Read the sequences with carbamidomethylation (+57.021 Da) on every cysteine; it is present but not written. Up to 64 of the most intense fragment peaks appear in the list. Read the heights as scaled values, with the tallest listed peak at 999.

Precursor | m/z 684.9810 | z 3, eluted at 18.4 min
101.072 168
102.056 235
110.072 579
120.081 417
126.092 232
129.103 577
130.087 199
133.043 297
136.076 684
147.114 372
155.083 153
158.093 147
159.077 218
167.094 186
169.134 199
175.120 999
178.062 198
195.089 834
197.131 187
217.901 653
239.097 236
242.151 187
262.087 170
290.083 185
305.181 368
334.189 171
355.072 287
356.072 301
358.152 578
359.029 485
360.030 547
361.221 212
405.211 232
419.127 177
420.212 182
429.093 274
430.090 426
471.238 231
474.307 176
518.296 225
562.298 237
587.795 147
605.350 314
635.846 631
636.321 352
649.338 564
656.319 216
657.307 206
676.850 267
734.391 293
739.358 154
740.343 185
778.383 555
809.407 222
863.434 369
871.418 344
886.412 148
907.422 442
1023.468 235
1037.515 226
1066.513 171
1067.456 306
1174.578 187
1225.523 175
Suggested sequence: GHYLNATAGTCEEM[Oxidation]IK[Malonyl]R, firm
Chemical formula: C84H133N25O31S2; Theoretical neutral mass: 2051.9041 Da; Cleavages seen: 10 of 16; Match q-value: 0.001; Precursor neutral mass: 2051.921 Da; Order not fixed by the main ion series: G1-H2, N5-A6, T7-A8, G9-T10, M14-K16
Peak annotations: 102.056 (immonium E); 110.072 (immonium H); 133.043 (immonium C(cam)); 136.076 (immonium Y); 158.093 (y1-17); 167.094 (a2); 175.120 (y1); 195.089 (b2); 358.152 (b3); 419.127 (internal CEE); 471.238 (b4); 649.338 (y4); 656.319 (b6); 739.358 (b7-18); 740.343 (b7-17); 778.383 (y5); 907.422 (y6); 1067.456 (y7); 1225.523 (y9)

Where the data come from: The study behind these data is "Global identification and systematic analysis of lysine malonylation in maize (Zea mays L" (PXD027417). Sample source (organism): Zea mays. Cleavage enzyme: trypsin. Note that the data were acquired on Q Exactive Plus with HCD fragmentation.